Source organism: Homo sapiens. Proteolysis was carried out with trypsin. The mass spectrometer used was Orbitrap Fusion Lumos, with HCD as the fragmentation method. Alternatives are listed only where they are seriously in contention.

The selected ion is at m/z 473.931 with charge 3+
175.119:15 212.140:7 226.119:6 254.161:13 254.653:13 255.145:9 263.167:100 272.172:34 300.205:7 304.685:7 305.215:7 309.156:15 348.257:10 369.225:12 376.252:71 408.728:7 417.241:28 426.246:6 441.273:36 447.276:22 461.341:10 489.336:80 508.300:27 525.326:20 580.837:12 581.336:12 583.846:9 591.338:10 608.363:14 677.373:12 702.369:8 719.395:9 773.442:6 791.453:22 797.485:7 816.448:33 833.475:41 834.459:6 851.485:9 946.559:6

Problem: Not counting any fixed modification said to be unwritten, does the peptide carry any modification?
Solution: Yes, modified as follows: a TMTpro tag on the N-terminus and phosphorylation on T5.

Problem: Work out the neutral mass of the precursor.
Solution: Mass (neutral) 1418.771 Da, computed as (m/z − 1.00728) × 3.

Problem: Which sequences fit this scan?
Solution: [TMTpro]-ALPQT[Phospho]PRPR (very high, 99%)

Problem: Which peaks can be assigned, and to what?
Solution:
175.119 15 y1
212.140 7 ?
226.119 6 PQ internal
254.161 13 y2-H2O
254.653 13 y4-NH3(2+)
255.145 9 y2-NH3
263.167 100 y4(2+)
272.172 34 y2
300.205 7 ?
304.685 7 y5-H3PO4(2+)
305.215 7 tag ion
309.156 15 ?
348.257 10 a1
369.225 12 ?
376.252 71 b1
408.728 7 ?
417.241 28 y7-H3PO4(2+)
426.246 6 ?
441.273 36 p-H3PO4(3+)
447.276 22 ?
461.341 10 a2
489.336 80 b2
508.300 27 y4-NH3
525.326 20 y4
580.837 12 ?
581.336 12 ?
583.846 9 ?
591.338 10 ?
608.363 14 y5-H3PO4
677.373 12 ?
702.369 8 ?
719.395 9 ?
773.442 6 ?
791.453 22 ?
797.485 7 b5-H3PO4
816.448 33 ?
833.475 41 y7-H3PO4
834.459 6 ?
851.485 9 ?
946.559 6 y8-H3PO4

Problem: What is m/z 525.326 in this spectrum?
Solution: m/z 525.326: y4, the last 4 residues (PRPR), charge 1+.